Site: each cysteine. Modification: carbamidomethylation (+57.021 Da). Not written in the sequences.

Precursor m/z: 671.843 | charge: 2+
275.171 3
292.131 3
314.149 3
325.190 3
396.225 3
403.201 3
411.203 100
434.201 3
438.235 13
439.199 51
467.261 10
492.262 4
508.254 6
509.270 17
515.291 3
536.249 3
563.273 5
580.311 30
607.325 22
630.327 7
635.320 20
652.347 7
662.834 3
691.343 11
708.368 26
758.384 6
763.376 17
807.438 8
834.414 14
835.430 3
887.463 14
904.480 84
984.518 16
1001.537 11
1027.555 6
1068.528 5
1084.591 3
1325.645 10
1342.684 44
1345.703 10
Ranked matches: not identified

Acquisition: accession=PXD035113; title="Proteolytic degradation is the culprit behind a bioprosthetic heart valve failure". The sample was taken from Homo sapiens. Proteins were digested with trypsin. Source instrument: maXis.